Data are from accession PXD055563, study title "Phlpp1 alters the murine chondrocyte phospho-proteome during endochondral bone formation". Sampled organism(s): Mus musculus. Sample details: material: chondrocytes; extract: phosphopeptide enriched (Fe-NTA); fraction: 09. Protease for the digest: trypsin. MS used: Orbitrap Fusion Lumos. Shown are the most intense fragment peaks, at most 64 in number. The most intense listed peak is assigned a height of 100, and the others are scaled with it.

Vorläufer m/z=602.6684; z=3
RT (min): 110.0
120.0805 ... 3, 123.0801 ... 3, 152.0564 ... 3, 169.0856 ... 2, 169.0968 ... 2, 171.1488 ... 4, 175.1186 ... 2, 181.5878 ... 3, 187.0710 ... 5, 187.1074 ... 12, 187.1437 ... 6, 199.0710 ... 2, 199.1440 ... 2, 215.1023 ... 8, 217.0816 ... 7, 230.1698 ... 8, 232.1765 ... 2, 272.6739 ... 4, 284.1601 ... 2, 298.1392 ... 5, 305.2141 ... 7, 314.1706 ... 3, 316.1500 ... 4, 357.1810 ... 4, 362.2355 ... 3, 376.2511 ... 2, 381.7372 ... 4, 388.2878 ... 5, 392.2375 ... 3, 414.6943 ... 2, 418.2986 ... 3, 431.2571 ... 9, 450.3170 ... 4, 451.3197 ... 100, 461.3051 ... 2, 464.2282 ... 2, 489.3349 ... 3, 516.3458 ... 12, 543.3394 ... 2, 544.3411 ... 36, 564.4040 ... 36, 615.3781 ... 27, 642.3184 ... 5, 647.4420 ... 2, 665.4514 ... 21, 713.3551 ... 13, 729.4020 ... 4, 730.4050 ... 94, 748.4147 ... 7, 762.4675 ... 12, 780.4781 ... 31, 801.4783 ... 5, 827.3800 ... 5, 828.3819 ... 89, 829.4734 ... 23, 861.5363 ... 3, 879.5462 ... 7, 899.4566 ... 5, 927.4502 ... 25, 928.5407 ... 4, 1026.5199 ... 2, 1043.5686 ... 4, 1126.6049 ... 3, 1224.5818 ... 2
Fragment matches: y1 = 451.3197 | y2 = 564.4040 | y3 = 665.4514 | y4 = 780.4781 | y5 = 879.5462 | b1 = 362.2355 | b3 = 642.3184 | b4 = 713.3551 | b5 = 828.3819 | b6 = 927.4502 | b7 = 1026.5199 | y3-H2O = 647.4420 | y4-H2O = 762.4675 | y4-H2O++ = 381.7372 | y5-H2O = 861.5363 | b2-H3PO4 = 431.2571 | b3-H3PO4 = 544.3411 | b4-H3PO4 = 615.3781 | b5-H3PO4 = 730.4050 | b6-H3PO4 = 829.4734 | b7-H3PO4 = 928.5407 | b8-H3PO4 = 1043.5686 | b9-H2O = 1224.5818 | a6 = 899.4566 | internal VV-CO = 171.1488 | internal AD = 187.0710 | internal DV-CO = 187.1074 | internal DT-H2O = 199.0710 | internal VV = 199.1440 | internal DV = 215.1023 | internal DT = 217.0816 | internal VDT-H2O = 298.1392 | internal DVV = 314.1706 | internal VDT = 316.1500 | cleaved tag = 305.2141
Proposed sequence: (+304.21)-GS(+79.97)LADVVDTLK(+304.21), probability 0.99
Modified residues: a TMTpro tag on the N-terminus, phosphorylation on S2 and a TMTpro tag on K11; Error: +0.1 ppm; Intensity explained: 85%; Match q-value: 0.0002